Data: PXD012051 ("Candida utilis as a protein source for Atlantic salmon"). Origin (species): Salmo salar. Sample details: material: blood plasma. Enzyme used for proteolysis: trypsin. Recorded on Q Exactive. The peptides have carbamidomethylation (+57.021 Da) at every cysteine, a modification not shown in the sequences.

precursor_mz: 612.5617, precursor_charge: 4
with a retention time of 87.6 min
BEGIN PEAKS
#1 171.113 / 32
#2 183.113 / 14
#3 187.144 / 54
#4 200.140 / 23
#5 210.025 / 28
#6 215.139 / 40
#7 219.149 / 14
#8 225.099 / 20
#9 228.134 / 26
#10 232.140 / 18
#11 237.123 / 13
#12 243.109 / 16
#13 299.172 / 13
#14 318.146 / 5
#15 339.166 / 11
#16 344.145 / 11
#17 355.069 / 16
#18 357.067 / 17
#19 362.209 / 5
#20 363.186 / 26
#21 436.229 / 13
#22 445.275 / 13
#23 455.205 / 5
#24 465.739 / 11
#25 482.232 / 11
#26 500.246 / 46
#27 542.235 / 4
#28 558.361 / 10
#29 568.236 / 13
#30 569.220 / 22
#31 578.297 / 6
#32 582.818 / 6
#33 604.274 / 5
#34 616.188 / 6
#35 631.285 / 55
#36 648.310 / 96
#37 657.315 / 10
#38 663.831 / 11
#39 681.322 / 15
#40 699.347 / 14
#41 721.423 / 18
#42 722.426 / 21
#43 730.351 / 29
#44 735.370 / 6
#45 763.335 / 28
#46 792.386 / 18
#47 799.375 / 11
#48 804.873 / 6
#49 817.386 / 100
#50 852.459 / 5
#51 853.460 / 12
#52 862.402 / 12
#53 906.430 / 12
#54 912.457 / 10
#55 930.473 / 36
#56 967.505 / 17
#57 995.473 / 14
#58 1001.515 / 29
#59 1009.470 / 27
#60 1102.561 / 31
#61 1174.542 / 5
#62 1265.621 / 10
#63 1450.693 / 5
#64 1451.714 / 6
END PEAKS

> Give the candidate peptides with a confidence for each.
AVQNLDDIKNAYTALSVMHSEK
Match confidence: 99%

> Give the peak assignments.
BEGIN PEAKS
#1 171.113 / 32 [b2]
#2 183.113 / 14 [?]
#3 187.144 / 54 [?]
#4 200.140 / 23 [?]
#5 210.025 / 28 [?]
#6 215.139 / 40 [?]
#7 219.149 / 14 [?]
#8 225.099 / 20 [?]
#9 228.134 / 26 [?]
#10 232.140 / 18 [?]
#11 237.123 / 13 [?]
#12 243.109 / 16 [?]
#13 299.172 / 13 [b3]
#14 318.146 / 5 [int. SVM]
#15 339.166 / 11 [?]
#16 344.145 / 11 [int. LDD]
#17 355.069 / 16 [?]
#18 357.067 / 17 [?]
#19 362.209 / 5 [?]
#20 363.186 / 26 [y3]
#21 436.229 / 13 [?]
#22 445.275 / 13 [?]
#23 455.205 / 5 [int. SVMH]
#24 465.739 / 11 [y8 2+]
#25 482.232 / 11 [y4-H2O]
#26 500.246 / 46 [y4]
#27 542.235 / 4 [?]
#28 558.361 / 10 [?]
#29 568.236 / 13 [?]
#30 569.220 / 22 [?]
#31 578.297 / 6 [?]
#32 582.818 / 6 [?]
#33 604.274 / 5 [?]
#34 616.188 / 6 [?]
#35 631.285 / 55 [y5]
#36 648.310 / 96 [?]
#37 657.315 / 10 [?]
#38 663.831 / 11 [?]
#39 681.322 / 15 [?]
#40 699.347 / 14 [?]
#41 721.423 / 18 [?]
#42 722.426 / 21 [?]
#43 730.351 / 29 [y6]
#44 735.370 / 6 [?]
#45 763.335 / 28 [?]
#46 792.386 / 18 [?]
#47 799.375 / 11 [y7-H2O]
#48 804.873 / 6 [?]
#49 817.386 / 100 [y7]
#50 852.459 / 5 [?]
#51 853.460 / 12 [?]
#52 862.402 / 12 [?]
#53 906.430 / 12 [?]
#54 912.457 / 10 [y8-H2O]
#55 930.473 / 36 [y8]
#56 967.505 / 17 [?]
#57 995.473 / 14 [?]
#58 1001.515 / 29 [y9]
#59 1009.470 / 27 [?]
#60 1102.561 / 31 [y10]
#61 1174.542 / 5 [?]
#62 1265.621 / 10 [y11]
#63 1450.693 / 5 [y13]
#64 1451.714 / 6 [?]
END PEAKS

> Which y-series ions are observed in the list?
y3, y4, y5, y6, y7, y8, y9, y10, y11 and y13.

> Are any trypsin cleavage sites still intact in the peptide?
1 skipped, after K9.